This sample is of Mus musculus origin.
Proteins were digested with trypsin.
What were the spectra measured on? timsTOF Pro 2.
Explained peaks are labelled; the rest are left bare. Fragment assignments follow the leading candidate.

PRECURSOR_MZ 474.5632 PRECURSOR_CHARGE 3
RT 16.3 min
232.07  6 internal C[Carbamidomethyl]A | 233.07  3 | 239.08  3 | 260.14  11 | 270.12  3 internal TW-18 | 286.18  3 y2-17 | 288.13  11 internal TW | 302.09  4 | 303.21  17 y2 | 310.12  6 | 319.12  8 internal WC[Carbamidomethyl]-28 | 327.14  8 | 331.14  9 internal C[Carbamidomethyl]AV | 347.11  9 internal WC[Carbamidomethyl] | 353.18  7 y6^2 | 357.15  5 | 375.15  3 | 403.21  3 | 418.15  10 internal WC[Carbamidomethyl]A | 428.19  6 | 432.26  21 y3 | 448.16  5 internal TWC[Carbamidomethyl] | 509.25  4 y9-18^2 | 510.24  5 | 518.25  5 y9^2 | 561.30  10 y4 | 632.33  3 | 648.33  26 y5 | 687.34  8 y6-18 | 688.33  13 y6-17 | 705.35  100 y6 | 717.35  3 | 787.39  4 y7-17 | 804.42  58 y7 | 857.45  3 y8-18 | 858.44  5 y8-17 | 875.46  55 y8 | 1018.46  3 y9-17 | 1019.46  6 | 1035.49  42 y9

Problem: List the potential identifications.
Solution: VTWC[Carbamidomethyl]AVGSEEKR
Confidence: 0.99
Competing matches: n/a

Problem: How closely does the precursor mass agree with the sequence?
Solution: The theoretical value, m/z 474.5662, yields a relative error of -6.4 ppm.

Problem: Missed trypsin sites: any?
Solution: No cut occurred after K11, so the count is 1.

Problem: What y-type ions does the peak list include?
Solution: y2, y3, y4, y5, y6, y7, y8 and y9.

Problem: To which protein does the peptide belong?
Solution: Lactotransferrin (Ltf, P08071), residues 363 to 374.